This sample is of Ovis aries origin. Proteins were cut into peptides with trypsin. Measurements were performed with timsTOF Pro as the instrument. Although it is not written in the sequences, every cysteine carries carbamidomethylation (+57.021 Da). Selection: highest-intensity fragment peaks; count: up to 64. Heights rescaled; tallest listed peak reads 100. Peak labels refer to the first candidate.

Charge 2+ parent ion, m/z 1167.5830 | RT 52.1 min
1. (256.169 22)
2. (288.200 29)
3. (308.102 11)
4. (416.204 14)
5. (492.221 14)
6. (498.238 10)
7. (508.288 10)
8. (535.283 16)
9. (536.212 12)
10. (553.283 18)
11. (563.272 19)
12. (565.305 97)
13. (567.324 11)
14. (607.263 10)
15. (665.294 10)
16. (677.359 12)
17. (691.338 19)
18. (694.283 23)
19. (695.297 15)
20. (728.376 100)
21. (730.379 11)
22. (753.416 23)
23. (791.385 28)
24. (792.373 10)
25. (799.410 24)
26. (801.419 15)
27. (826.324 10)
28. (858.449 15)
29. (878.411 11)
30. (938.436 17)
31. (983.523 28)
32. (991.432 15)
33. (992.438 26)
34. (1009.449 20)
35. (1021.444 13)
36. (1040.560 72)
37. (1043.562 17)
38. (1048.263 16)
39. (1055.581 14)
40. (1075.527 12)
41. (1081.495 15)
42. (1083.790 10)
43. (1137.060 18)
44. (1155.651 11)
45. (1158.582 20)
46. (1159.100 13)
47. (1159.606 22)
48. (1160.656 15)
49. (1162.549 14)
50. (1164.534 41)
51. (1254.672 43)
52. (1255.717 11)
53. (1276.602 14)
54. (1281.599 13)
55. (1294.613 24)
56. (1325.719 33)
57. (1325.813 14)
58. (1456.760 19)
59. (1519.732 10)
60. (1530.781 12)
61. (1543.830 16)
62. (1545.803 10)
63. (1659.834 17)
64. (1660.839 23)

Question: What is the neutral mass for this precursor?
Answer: First m/z − 1.00728, then × 2: 2333.151 Da.

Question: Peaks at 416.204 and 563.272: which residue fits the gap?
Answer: The interval measures 147.068 and matches phenylalanine (F), residue mass 147.068.

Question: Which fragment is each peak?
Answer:
288.20  y_2 +IR
508.29  y_4 +YG
565.31  y_5 +G
728.38  y_6 +Y
799.41  y_7 +A
983.52  y_9 +LA
1040.56  y_10 +G
1254.67  y_12 +TL
1325.72  y_13 +A
1456.76  y_14 +M
1075.53  y_20^2
256.17  b_3 +LAA
416.20  b_4 +C
563.27  b_5 +F
791.39  b_7 +LD
878.41  b_8 +S
1009.45  b_9 +M
1294.61  b_12 +ATL
991.43  b_9-H2O
1276.60  b_12-H2O
1158.58  precursor-H2O^2

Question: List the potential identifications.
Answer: LAACFLDSMATLGLAAYGYGIR
Confidence in the match: secure

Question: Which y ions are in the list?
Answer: y2, y4, y5, y6, y7, y9, y10, y12, y13, y14 and y20.

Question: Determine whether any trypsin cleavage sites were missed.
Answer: Zero missed sites.

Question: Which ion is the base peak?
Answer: The identity of the m/z 728.376 peak is y_6: the last 6 residues (YGYGIR), charge 1+.